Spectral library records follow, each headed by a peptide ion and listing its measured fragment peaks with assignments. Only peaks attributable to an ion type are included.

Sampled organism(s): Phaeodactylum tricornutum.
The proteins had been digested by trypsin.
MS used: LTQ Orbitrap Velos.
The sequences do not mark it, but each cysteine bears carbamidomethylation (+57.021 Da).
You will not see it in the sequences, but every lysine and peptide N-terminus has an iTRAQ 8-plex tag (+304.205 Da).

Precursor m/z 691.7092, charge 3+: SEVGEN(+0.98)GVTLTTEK
978.46 / 100 b7; 782.45 / 84 y4; 681.41 / 73 y3; 451.32 / 68 y1; 580.36 / 55 y2
1077.53 / 49 b8; 620.35 / 46 b3; 1160.57 / 39 b9-H2O; 921.44 / 34 b6; 521.28 / 28 b2
996.58 / 27 y6; 1178.58 / 26 b9; 187.14 / 23 internal TL-CO; 895.54 / 22 y5; 806.42 / 21 b5
215.14 / 21 internal TL; 305.21 / 20 intact tag; 677.37 / 17 b4; 157.10 / 15 internal VG; 1049.54 / 12 a8
562.35 / 9 y2-H2O; 129.10 / 8 internal VG-CO; 392.24 / 8 b1
Confidence in the match: confident, 99%

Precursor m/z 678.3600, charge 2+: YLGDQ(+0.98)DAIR
468.27 / 100 b1; 359.24 / 97 y3; 888.44 / 83 y8; 603.31 / 73 y5; 997.48 / 72 b6
175.12 / 57 y1; 669.35 / 56 p-H2O++; 753.41 / 54 b4; 775.36 / 42 y7; 581.35 / 42 b2
1181.59 / 32 b8
Confidence in the match: probable, 95%